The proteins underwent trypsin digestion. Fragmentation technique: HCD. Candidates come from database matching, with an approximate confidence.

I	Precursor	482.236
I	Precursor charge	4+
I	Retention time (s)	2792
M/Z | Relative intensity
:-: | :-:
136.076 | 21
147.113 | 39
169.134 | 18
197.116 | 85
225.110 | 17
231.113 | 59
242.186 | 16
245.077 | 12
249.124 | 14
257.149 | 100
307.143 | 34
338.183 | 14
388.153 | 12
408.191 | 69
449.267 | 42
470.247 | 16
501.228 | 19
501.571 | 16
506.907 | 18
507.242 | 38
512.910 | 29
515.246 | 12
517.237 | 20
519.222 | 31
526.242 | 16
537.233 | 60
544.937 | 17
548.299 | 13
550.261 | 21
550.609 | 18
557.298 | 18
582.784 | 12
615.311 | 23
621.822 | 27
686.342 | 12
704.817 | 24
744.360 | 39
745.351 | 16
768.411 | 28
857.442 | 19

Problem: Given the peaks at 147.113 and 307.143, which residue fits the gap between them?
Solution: The residue mass of cysteine (C) with carbamidomethylation is 160.031, which matches the gap of 160.030.

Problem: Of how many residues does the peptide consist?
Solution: The peptide has 15 residues.

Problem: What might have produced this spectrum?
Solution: EFLKDEIKQEEETC[Carbamidomethyl]K
Certainty: 0.99

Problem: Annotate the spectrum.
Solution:
y1: 147.113
y2: 307.143
y3: 408.191
y4: 537.233
y8 2+: 526.242
y9 2+: 582.784
y11 2+: 704.817
y12 3+: 512.910
y13 3+: 550.609
b12 3+: 506.907
y4-H2O: 519.222
y8-H2O 2+: 517.237
b5-H2O: 615.311
b6-H2O: 744.360
b6-NH3: 745.351
b7-H2O: 857.442
b9-H2O 2+: 557.298
b10-H2O 2+: 621.822
b11-H2O 2+: 686.342
a2: 249.124
internal LK: 242.186
internal DE: 245.077
internal KQEE: 515.246

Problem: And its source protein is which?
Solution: Remodeling and spacing factor 1 (RSF1, Q96T23), residues 412 to 426.

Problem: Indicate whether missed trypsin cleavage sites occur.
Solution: The count is 2, after K4 and K8.